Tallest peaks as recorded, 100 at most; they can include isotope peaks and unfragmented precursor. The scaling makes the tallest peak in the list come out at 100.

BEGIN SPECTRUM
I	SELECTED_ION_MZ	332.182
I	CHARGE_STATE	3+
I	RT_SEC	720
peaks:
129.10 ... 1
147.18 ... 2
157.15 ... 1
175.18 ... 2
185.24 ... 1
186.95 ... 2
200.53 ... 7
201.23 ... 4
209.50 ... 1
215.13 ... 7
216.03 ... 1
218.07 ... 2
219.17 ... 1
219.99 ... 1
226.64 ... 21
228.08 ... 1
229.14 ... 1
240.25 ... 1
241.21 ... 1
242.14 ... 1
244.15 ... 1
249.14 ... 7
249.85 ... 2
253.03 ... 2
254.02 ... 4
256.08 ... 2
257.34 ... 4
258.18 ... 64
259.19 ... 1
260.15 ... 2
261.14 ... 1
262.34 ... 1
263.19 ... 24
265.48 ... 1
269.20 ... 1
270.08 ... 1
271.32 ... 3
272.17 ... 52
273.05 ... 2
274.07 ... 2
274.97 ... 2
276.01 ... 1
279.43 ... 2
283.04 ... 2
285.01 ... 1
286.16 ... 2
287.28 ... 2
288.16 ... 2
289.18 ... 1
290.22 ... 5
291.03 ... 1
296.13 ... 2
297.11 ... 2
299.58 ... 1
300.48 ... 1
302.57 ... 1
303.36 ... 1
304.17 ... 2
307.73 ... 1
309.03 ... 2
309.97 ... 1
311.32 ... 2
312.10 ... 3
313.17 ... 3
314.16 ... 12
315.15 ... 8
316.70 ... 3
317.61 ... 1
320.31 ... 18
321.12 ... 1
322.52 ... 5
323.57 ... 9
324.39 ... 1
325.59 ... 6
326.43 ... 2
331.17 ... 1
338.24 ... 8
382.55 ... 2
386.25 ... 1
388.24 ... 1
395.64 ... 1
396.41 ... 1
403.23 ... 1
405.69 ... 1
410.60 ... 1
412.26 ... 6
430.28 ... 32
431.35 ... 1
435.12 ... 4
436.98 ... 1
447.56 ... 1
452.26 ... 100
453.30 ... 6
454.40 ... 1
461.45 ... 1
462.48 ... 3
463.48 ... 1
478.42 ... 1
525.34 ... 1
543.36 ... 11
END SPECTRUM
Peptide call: KAETINYR
P(correct): 0.95
PTMs: none
Molecular formula: C43H71N13O14
Matched intensity: 53%
Bond coverage: 4 of 7
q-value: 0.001
Stretches of unproven order: K1-T4
Fragment matches:
| m/z | ion |
|---|---|
| 175.18 | y1 |
| 338.24 | y2 |
| 452.26 | y3 |
| 226.64 | y3^2 |
| 430.28 | b4 |
| 543.36 | b5 |
| 272.17 | b5^2 |
| 412.26 | b4-18 |
| 263.19 | b5-18^2 |
| 320.31 | b6-18^2 or y2-18 |
| 431.35 | b4 iso1 |
| 453.30 | y3 iso1 |

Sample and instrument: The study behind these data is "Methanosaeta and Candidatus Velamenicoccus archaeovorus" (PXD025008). Sample details: run type: fraction series; organism: Methanosaeta and Candidatus Velamenicoccus archaeovorus (enrichment culture); material: cells; medium: methanogenic medium with limonene as carbon source; extract: 10 000 S pellet (10kS cells); fraction: gel slice 01. Peptides were generated by digestion with trypsin. Instrument and fragmentation method: LTQ Orbitrap Velos, CID. The fragment scans are low resolution (about ±0.5 m/z).